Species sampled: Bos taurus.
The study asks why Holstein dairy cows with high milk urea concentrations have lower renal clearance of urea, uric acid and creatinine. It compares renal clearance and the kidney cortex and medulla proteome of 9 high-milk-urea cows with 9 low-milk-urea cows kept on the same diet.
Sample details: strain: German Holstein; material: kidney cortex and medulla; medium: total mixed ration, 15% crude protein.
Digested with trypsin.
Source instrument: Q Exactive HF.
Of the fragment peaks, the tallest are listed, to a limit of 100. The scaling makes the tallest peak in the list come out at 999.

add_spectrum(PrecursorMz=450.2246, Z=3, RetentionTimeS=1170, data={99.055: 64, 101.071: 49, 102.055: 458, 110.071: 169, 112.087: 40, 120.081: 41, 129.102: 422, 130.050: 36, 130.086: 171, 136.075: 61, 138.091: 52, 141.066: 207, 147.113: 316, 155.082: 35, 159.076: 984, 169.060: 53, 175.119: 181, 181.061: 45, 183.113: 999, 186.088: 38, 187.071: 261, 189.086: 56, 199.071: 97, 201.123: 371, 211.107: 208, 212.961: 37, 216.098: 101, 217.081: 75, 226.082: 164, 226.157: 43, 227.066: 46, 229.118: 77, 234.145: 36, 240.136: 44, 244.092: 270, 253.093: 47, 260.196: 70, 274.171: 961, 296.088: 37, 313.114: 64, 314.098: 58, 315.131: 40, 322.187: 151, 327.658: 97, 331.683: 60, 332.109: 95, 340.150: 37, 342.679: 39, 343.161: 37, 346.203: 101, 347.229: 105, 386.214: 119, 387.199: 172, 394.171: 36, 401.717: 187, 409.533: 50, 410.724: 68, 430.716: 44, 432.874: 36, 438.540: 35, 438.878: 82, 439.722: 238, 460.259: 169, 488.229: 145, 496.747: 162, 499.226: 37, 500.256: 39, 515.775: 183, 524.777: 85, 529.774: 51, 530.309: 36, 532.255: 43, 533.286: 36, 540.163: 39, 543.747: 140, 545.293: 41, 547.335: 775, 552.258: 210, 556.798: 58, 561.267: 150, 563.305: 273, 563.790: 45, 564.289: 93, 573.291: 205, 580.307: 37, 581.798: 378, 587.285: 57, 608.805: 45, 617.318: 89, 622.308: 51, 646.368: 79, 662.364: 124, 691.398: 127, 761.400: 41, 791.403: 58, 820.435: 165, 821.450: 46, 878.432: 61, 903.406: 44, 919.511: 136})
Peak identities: 102.055 imm(E), 129.102 y1-H2O, 130.086 y1-NH3, 147.113 y1, 159.076 a2, 169.060 b2-H2O, 187.071 b2, 260.196 y2, 315.131 int. ANE, 343.161 int. NEV, 346.203 y6^2+, 347.229 y3, 401.717 y7-H2O^2+, 410.724 y7^2+, 460.259 y8^2+, 515.775 y9-H2O^2+, 524.777 y9^2+, 545.293 y5-H2O, 563.305 y5, 573.291 y10-NH3^2+, 581.798 y10^2+, 608.805 y11-NH3^2+, 617.318 y11^2+, 691.398 y6, 820.435 y7, 919.511 y8
Candidate sequences:
#1 DANEVEKSESLK - 0.99
Modifications: none
Formula: C55H93N15O24
Monoisotopic mass: 1347.6518 Da
Precursor error: +0.1 ppm
Backbone bonds with an ion: 10 of 11
Protein match: Scinderin (SCIN, Q28046)
Location: 661-672
Stretches of unproven order: S8-E9
Probable second peptide in the scan: EVENSEDPKFR/3 at m/z 450.55, with 175.119 y1, 229.118 b2, 322.187 y2, 547.335 y4, 662.364 y5, 791.403 y6, 878.432 y7